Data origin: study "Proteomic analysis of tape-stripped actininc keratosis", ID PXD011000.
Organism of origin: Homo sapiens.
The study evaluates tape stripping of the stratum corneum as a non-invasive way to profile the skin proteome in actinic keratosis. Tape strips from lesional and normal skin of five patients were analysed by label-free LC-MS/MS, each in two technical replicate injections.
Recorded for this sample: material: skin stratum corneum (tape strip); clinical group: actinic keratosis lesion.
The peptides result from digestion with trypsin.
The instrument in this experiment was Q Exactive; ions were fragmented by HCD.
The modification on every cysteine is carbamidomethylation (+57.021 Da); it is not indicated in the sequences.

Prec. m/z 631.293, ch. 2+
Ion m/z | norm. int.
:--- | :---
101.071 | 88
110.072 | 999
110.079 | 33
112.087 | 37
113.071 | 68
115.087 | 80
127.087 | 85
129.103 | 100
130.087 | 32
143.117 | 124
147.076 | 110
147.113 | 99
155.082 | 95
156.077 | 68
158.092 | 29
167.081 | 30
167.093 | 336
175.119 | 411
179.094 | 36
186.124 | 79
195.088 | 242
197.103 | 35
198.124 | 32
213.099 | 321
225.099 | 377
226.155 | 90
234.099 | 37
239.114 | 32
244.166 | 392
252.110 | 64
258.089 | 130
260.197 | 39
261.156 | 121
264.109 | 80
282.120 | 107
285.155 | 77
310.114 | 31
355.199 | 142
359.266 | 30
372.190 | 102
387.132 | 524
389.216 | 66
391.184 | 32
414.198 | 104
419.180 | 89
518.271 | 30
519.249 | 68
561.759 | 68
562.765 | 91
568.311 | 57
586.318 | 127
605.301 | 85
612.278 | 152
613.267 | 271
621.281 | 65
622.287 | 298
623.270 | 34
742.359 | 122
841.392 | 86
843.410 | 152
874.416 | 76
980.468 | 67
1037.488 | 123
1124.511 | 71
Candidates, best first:
#1 HSGHTHSQAGSR [almost certain]
Chemical formula: C49H76N22O18
Explained intensity: 41%
Bonds covered: 8 of 11
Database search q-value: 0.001
Protein match: Filaggrin-2 (FLG2, Q5D862)
Protein positions: 2196-2207
Taxon: Homo sapiens
Precursor neutral mass: 1260.571 Da
Peptide ends: one end was not made by the enzyme
Stretches of unproven order: Q8-S11
What each peak is:
mz,ion
175.119,y1
518.271,y5
605.301,y6
742.359,y7
843.410,y8
980.468,y9
1037.488,y10
519.249,y10²⁺
1124.511,y11
562.765,y11²⁺
225.099,b2
282.120,b3
419.180,b4
158.092,y1-NH3
264.109,b3-H2O
197.103,a2
391.184,a4
622.287,prec-H2O²⁺
101.071,immonium Q
110.072,immonium H
112.087,immonium R-NH3